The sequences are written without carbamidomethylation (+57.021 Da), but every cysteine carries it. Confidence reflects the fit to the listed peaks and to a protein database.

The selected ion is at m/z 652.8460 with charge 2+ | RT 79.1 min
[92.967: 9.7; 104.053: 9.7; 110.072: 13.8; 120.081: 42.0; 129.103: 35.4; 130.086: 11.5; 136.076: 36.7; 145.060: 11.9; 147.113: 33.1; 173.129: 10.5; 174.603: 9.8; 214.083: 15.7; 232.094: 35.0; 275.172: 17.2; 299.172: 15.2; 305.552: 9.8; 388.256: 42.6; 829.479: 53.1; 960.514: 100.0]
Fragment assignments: 147.113 = y1 +K, 275.172 = y3 +GA, 388.256 = y4 +L, 829.479 = y8, 960.514 = y9 +M, 145.060 = b2 +SG, 232.094 = b3 +S, 129.103 = y1-H2O, 130.086 = y1-NH3, 214.083 = b3-H2O, 104.053 = M immonium
Leading candidate: SGSIMDNLVLGAK - 99%
Modified residues: none
Chemical formula: C55H97N15O19S
Protein match: Peptide cleavage/export ABC transporter (IGS65_006450, A0AAX1K0V4)
Protein positions: 615-627
Species: Streptococcus mutans
Measured neutral mass: 1303.677 Da
Order not fixed by the main ion series: S1-G2, D6-V9, G11-A12

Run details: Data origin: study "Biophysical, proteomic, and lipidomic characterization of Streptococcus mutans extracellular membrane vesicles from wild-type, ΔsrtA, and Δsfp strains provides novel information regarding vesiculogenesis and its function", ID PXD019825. The sample was prepared from Streptococcus mutans serotype C. Proteolysis was carried out with trypsin. Data acquired on Q Exactive HF.